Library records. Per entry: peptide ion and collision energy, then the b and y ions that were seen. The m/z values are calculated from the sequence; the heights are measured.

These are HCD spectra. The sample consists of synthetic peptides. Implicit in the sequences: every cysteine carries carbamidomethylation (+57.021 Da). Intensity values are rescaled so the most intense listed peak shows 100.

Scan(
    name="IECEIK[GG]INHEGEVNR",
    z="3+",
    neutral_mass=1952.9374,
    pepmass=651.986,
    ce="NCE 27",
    data=[
    (175.12, 4, "y1"),
    (243.13, 31, "b2"),
    (289.16, 1, "y2"),
    (403.16, 8, "b3"),
    (420.70, 5, "y7^2"),
    (477.72, 8, "y8^2"),
    (532.21, 5, "b4"),
    (534.27, 10, "y9^2"),
    (574.29, 12, "y5"),
    (645.29, 5, "b5"),
    (655.33, 33, "y10^2"),
    (703.34, 10, "y6"),
    (711.88, 27, "y11^2"),
    (776.40, 27, "y12^2"),
    (840.40, 7, "y7"),
    (856.41, 100, "y13^2"),
    (920.93, 39, "y14^2"),
    (954.44, 9, "y8"),
    (1067.52, 9, "y9")
]
)

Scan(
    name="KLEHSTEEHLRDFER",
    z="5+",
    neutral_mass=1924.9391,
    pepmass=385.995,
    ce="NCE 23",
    data=[
    (175.12, 10, "y1"),
    (254.65, 8, "b4^2"),
    (304.16, 6, "y2"),
    (324.84, 33, "y7^3"),
    (361.68, 18, "y5^2"),
    (367.85, 25, "y8^3"),
    (371.23, 2, "b3"),
    (410.87, 6, "y9^3"),
    (418.22, 100, "y6^2"),
    (444.55, 27, "y10^3"),
    (451.23, 12, "y3"),
    (473.56, 46, "y11^3"),
    (486.75, 39, "y7^2"),
    (508.29, 5, "b4"),
    (519.25, 51, "y12^3"),
    (551.28, 35, "y8^2"),
    (562.26, 15, "y13^3"),
    (566.26, 3, "y4"),
    (615.80, 51, "y9^2"),
    (666.32, 16, "y10^2"),
    (709.84, 14, "y11^2")
]
)

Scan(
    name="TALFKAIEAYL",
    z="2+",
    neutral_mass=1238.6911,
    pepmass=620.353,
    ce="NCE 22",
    data=[
    (132.10, 21, "y1"),
    (173.09, 17, "b2"),
    (286.18, 11, "b3"),
    (295.17, 46, "y2"),
    (366.20, 5, "y3"),
    (433.24, 5, "b4"),
    (437.76, 2, "b8^2"),
    (473.27, 26, "b9^2"),
    (495.24, 8, "y4"),
    (534.31, 5, "y9^2"),
    (554.81, 20, "b10^2"),
    (561.34, 2, "b5"),
    (632.38, 4, "b6"),
    (679.37, 1, "y6"),
    (745.46, 13, "b7"),
    (807.46, 7, "y7"),
    (874.50, 16, "b8"),
    (945.54, 100, "b9"),
    (954.53, 17, "y8"),
    (1067.61, 19, "y9"),
    (1108.60, 28, "b10")
]
)

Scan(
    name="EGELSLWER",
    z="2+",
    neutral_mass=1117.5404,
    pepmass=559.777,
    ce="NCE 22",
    data=[
    (175.12, 13, "y1"),
    (187.07, 6, "b2"),
    (304.16, 28, "y2"),
    (316.11, 24, "b3"),
    (345.68, 1, "y5^2"),
    (402.22, 9, "y6^2"),
    (429.20, 7, "b4"),
    (466.75, 3, "y7^2"),
    (490.24, 76, "y3"),
    (495.26, 2, "y8^2"),
    (516.23, 4, "b5"),
    (603.32, 55, "y4"),
    (629.31, 3, "b6"),
    (690.36, 100, "y5"),
    (803.44, 27, "y6"),
    (932.48, 4, "y7"),
    (989.51, 2, "y8")
]
)

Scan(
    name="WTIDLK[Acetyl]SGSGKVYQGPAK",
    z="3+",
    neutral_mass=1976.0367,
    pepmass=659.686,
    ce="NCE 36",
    data=[
    (147.11, 63, "y1"),
    (288.13, 28, "b2"),
    (315.20, 24, "y3"),
    (372.22, 66, "y4"),
    (500.28, 14, "y5"),
    (546.30, 8, "y11^2"),
    (589.81, 37, "y12^2"),
    (663.35, 53, "y6"),
    (674.86, 55, "y13^2"),
    (731.41, 39, "y14^2"),
    (762.41, 44, "y7"),
    (788.92, 49, "y15^2"),
    (845.46, 25, "y16^2"),
    (895.99, 10, "y17^2"),
    (947.53, 26, "y9"),
    (1034.56, 11, "y10"),
    (1091.58, 52, "y11"),
    (1178.62, 100, "y12"),
    (1348.72, 26, "y13")
]
)

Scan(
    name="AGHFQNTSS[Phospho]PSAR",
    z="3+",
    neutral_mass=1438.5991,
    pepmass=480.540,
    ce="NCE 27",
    data=[
    (175.12, 12, "y1"),
    (215.62, 36, "y4^2"),
    (246.16, 7, "y2"),
    (266.12, 18, "b3"),
    (328.15, 13, "b6^2"),
    (333.19, 19, "y3"),
    (378.67, 34, "b7^2"),
    (413.19, 24, "b4"),
    (422.19, 4, "b8^2"),
    (430.24, 100, "y4"),
    (541.25, 30, "b5"),
    (597.24, 24, "y5"),
    (655.29, 51, "b6"),
    (684.27, 29, "y6"),
    (756.34, 20, "b7"),
    (843.37, 5, "b8")
]
)

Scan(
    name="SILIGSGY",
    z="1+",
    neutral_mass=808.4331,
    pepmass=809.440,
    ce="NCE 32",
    data=[
    (182.08, 11, "y1"),
    (201.12, 73, "b2"),
    (239.10, 14, "y2"),
    (314.21, 100, "b3"),
    (326.13, 11, "y3"),
    (383.16, 11, "y4"),
    (427.29, 5, "b4"),
    (484.31, 3, "b5"),
    (496.24, 15, "y5"),
    (609.32, 5, "y6")
]
)

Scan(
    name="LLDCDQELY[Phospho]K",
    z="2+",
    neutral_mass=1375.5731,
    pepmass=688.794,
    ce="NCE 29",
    data=[
    (147.11, 14, "y1"),
    (227.18, 26, "b2"),
    (342.20, 9, "b3"),
    (390.14, 19, "y2"),
    (502.23, 3, "b4"),
    (503.23, 12, "y3"),
    (518.20, 3, "y7^2"),
    (575.71, 11, "y8^2"),
    (632.25, 16, "y9^2"),
    (760.33, 3, "y5"),
    (875.35, 21, "y6"),
    (1035.39, 21, "y7"),
    (1150.41, 100, "y8"),
    (1263.50, 10, "y9")
]
)

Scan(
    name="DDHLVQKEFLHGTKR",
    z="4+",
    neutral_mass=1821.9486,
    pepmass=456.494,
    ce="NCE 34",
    data=[
    (175.12, 42, "y1"),
    (202.63, 2, "y3^2"),
    (231.06, 4, "b2"),
    (231.15, 19, "y4^2"),
    (299.67, 62, "y5^2"),
    (303.21, 9, "y2"),
    (356.22, 15, "y6^2"),
    (368.12, 68, "b3"),
    (372.55, 5, "y9^3"),
    (404.26, 12, "y3"),
    (415.24, 5, "y10^3"),
    (429.75, 32, "y7^2"),
    (454.90, 2, "b11^3"),
    (461.28, 100, "y4"),
    (481.20, 56, "b4"),
    (483.24, 6, "b8^2"),
    (485.95, 7, "y12^3"),
    (494.27, 46, "y8^2"),
    (531.64, 16, "y13^3"),
    (556.77, 5, "b9^2"),
    (558.32, 35, "y9^2"),
    (569.98, 2, "y14^3"),
    (580.27, 28, "b5"),
    (598.34, 38, "y5"),
    (622.35, 5, "y10^2"),
    (671.88, 5, "y11^2"),
    (708.33, 7, "b6"),
    (711.43, 9, "y6"),
    (728.43, 2, "y12^2"),
    (858.49, 8, "y7"),
    (987.54, 5, "y8")
]
)

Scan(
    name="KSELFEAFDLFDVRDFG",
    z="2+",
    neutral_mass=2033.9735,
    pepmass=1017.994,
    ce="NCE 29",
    data=[
    (216.13, 10, "b2"),
    (345.18, 13, "b3"),
    (458.26, 17, "b4"),
    (494.24, 13, "y4"),
    (593.30, 100, "y5"),
    (605.33, 22, "b5"),
    (708.33, 17, "y6"),
    (734.37, 22, "b6"),
    (805.41, 21, "b7"),
    (849.43, 7, "b14^2"),
    (855.40, 17, "y7"),
    (906.94, 20, "b15^2"),
    (952.48, 14, "b8"),
    (968.48, 36, "y8"),
    (980.48, 12, "b16^2"),
    (1067.50, 19, "b9"),
    (1083.51, 24, "y9"),
    (1180.59, 7, "b10"),
    (1230.58, 32, "y10"),
    (1301.62, 33, "y11"),
    (1327.66, 3, "b11"),
    (1430.66, 19, "y12"),
    (1442.68, 8, "b12"),
    (1577.73, 7, "y13")
]
)

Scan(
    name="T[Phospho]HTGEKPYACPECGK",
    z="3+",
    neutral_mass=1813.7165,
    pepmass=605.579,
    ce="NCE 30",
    data=[
    (147.11, 12, "y1"),
    (204.13, 13, "y2"),
    (295.63, 10, "y5^2"),
    (319.08, 6, "b2"),
    (364.16, 26, "y3"),
    (375.65, 11, "y6^2"),
    (493.21, 6, "y4"),
    (533.22, 2, "b9^2"),
    (541.23, 51, "y9^2"),
    (590.26, 100, "y5"),
    (669.79, 2, "y11^2"),
    (698.31, 23, "y12^2"),
    (748.83, 77, "y13^2"),
    (750.29, 40, "y6"),
    (817.36, 3, "y14^2"),
    (821.33, 50, "y7"),
    (984.39, 18, "y8"),
    (1081.44, 30, "y9")
]
)